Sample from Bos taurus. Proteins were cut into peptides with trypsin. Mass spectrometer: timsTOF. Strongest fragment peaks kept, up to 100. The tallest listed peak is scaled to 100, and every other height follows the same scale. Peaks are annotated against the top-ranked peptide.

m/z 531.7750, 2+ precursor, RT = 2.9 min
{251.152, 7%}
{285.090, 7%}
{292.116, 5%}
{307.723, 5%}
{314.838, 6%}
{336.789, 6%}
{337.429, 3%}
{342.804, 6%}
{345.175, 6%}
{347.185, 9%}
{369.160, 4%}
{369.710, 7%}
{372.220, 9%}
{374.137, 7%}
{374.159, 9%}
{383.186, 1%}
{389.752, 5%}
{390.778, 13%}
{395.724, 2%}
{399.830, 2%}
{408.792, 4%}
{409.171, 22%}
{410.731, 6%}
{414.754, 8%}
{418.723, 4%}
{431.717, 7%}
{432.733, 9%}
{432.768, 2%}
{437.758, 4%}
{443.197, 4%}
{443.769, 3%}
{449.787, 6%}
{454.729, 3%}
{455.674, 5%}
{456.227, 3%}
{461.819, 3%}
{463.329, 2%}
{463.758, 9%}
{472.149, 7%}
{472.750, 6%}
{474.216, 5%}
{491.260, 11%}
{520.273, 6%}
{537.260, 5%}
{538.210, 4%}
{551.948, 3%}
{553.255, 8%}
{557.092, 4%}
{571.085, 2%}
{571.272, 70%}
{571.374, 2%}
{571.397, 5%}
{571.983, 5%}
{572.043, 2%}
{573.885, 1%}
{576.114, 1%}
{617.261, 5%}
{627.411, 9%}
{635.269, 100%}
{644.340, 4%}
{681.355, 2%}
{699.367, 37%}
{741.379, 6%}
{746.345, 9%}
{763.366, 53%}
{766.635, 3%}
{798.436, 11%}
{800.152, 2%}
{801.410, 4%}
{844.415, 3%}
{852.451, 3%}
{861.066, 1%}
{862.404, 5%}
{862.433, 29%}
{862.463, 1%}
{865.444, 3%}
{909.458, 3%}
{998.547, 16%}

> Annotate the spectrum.
m/z 345.175: y3-64
m/z 374.137: internal PEM(+15.99)
m/z 409.171: y3
m/z 431.717: y7^2+
m/z 474.216: y4-64
m/z 538.210: y4
m/z 571.272: y5-64
m/z 617.261: y5-18
m/z 635.269: y5
m/z 746.345: y6-17
m/z 763.366: y6
m/z 801.410: b7
m/z 844.415: y7-18
m/z 862.433: y7

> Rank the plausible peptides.
- SLVKPEM(+15.99)DK | 99%

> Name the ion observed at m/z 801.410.
Ion b7 is the peak at m/z 801.410: the first 7 residues (SLVKPEM), charge 1+.